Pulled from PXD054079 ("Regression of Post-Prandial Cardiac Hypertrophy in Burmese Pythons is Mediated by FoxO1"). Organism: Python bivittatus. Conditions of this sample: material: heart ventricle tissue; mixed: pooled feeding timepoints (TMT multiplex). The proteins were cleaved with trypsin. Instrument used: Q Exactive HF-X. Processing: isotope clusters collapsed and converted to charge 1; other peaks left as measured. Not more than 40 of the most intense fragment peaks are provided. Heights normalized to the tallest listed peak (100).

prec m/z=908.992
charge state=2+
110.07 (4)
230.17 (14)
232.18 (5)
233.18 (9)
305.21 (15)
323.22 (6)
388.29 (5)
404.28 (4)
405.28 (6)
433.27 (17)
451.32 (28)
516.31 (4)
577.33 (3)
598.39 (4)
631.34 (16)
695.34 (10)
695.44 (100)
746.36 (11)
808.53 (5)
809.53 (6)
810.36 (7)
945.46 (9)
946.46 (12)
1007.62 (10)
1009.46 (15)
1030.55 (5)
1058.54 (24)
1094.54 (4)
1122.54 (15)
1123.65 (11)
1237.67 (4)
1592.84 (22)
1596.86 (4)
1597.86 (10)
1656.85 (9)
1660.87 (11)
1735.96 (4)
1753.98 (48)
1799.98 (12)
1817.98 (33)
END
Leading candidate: (tmtpro)-QM(ox)N(deam)DAQIPFK(tmtpro) (0.99)
Molecular formula: C68[13C]14H131N15[15N]4O24S; Backbone bonds with an ion: 8 of 9; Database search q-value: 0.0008; Organism: Python bivittatus; Measured neutral mass: 1815.969 Da
What each peak is:
mz,ion
305.21,tag ion
405.28,a1
433.27,b1
451.32,y1
516.31,b2-CH4SO
598.39,y2
631.34,b3-CH4SO
695.34,b3
695.44,y3
746.36,b4-CH4SO
808.53,y4
810.36,b4
945.46,b6-CH4SO
1007.62,y6
1009.46,b6
1058.54,b7-CH4SO
1094.54,a7
1122.54,b7
1237.67,y8